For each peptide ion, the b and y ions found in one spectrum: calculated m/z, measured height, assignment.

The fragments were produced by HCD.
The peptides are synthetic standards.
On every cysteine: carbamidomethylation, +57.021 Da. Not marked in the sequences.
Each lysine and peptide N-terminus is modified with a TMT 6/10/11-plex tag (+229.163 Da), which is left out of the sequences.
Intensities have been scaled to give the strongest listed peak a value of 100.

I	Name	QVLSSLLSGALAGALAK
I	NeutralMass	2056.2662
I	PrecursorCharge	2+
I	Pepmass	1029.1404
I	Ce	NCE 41
M/Z	I(rel)	Ion
358.229	100	b1
376.276	55	y1
447.313	29	y2
457.297	62	b2
560.397	27	y3
570.381	57	b3
631.434	8	y4
657.413	31	b4
688.456	30	y5
744.445	46	b5
759.493	25	y6
857.529	37	b6
872.577	6	y7
943.614	7	y8
970.613	20	b7
1000.635	18	y9
1057.646	18	b8
1087.667	28	y10
1114.667	10	b9
1185.704	19	b10
1200.751	9	y11

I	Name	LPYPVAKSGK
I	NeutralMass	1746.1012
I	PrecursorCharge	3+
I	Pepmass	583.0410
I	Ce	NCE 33
M/Z	I(rel)	Ion
343.254	72	b1
376.276	4	y1
433.297	4	y2
439.297	5	y4++
440.307	1	b2
474.816	7	y5++
520.329	7	y3
572.876	50	y7++
603.370	7	b3
614.397	6	b7++
654.408	5	y8++
657.913	2	b8++
702.934	100	y9++
799.492	1	b5
877.587	1	y4
948.624	2	y5
1144.745	2	y7

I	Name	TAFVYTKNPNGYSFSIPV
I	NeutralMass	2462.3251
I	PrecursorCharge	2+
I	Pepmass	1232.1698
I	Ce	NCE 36
M/Z	I(rel)	Ion
215.139	67	y2
331.218	36	b1
402.255	41	b2
549.323	69	b3
648.392	50	b4
797.953	25	b10++
811.455	17	b5
826.464	38	b11++
826.946	29	y13++
907.996	54	b12++
908.478	50	y14++
912.503	12	b6
951.512	100	b13++
1025.046	48	b14++
1068.562	97	b15++
1125.104	14	b16++
1269.761	11	b7
1383.804	31	b8

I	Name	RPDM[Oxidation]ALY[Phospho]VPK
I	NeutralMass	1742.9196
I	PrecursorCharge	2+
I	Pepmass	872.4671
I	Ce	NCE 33
M/Z	I(rel)	Ion
376.276	30	y1
386.271	67	b1
473.328	100	y2
483.324	1	b2
572.397	11	y3
586.772	2	b7++
598.351	71	b3
636.306	2	b8++
745.386	4	b4
816.424	7	b5
928.511	6	y5
929.508	5	b6
999.548	5	y6
1146.583	8	y7
1172.537	2	b7
1271.606	5	b8
1358.663	5	y9

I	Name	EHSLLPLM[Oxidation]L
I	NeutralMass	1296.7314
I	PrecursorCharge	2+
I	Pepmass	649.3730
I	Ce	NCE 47
M/Z	I(rel)	Ion
279.137	24	y2
348.698	14	b4++
359.213	48	b1
392.221	3	y3
405.240	2	b5++
489.274	3	y4
496.272	53	b2
583.304	100	b3
696.388	40	b4
809.472	12	b5

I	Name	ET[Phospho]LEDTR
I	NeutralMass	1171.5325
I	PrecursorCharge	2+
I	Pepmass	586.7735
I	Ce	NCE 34
M/Z	I(rel)	Ion
175.119	10	y1
276.167	100	y2
359.213	5	b1
391.194	4	y3
520.236	1	y4
540.227	4	b2
633.320	9	y5
653.311	1	b3
782.353	3	b4
897.380	18	b5

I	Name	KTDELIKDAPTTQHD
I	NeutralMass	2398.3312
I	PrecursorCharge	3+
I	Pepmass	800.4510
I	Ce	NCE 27
M/Z	I(rel)	Ion
271.104	64	y2
399.162	5	y3
402.255	15	b3++
466.776	2	b4++
500.210	7	y4
523.318	5	b5++
579.860	3	b6++
587.428	5	b1
621.320	4	y9++
677.862	3	y10++
688.476	2	b2
698.310	18	y6
734.404	14	y11++
758.489	12	b7++
769.348	40	y7
798.925	10	y12++
803.503	11	b3
816.003	100	b8++
851.521	35	b9++
884.374	3	y8
950.572	9	b11++
1001.095	11	b12++
1065.125	54	b13++
1241.632	4	y9

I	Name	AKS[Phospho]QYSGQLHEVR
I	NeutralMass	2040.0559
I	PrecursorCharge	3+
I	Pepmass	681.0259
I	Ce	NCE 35
M/Z	I(rel)	Ion
175.119	73	y1
270.648	4	y4++
274.187	100	y2
301.207	13	b1
329.736	21	b2++
403.230	8	y3
413.235	4	b3++
540.289	14	y4
558.796	8	b5++
653.373	11	y5
694.852	9	b8++
751.394	11	b9++
838.453	18	y7
925.485	23	y8
1088.548	13	y9
1203.618	28	b6
1216.607	14	y10

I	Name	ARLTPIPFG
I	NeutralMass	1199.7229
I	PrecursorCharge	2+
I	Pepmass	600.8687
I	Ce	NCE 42
M/Z	I(rel)	Ion
223.108	77	y2
301.207	14	b1
320.160	100	y3
336.224	33	b4++
384.750	40	b5++
441.292	42	b6++
457.308	22	b2
489.819	21	b7++
563.353	3	b8++
570.393	4	b3
671.440	19	b4
768.493	22	b5
881.577	29	b6

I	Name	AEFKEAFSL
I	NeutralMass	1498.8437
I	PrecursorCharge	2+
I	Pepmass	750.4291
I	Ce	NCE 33
M/Z	I(rel)	Ion
219.134	6	y2
301.207	20	b1
366.202	2	y3
430.250	24	b2
467.792	16	b4++
532.313	55	b5++
567.832	80	b6++
577.318	6	b3
641.366	100	b7++
684.882	58	b8++
923.540	3	y6
934.576	1	b4
1063.619	2	b5
1070.608	7	y7
1134.656	2	b6
1199.651	6	y8

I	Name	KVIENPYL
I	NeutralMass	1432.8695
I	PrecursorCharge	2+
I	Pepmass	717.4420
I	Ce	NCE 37
M/Z	I(rel)	Ion
295.165	9	y2
392.218	14	y3
464.815	39	b4++
506.261	1	y4
521.837	100	b5++
570.363	28	b6++
587.428	11	b1
651.895	7	b7++
686.497	9	b2
799.581	7	b3
928.623	11	b4
1042.666	21	b5

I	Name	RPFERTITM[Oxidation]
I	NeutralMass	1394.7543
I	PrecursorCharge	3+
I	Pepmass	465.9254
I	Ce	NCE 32
M/Z	I(rel)	Ion
166.053	100	y1
193.639	59	b1++
267.101	48	y2
380.221	26	b4++
386.271	22	b1
458.272	19	b5++
505.752	7	y8++
508.796	30	b6++
565.338	26	b7++
615.861	63	b8++
637.334	7	y5
759.435	7	b4
766.376	11	y6
913.445	7	y7
1010.498	11	y8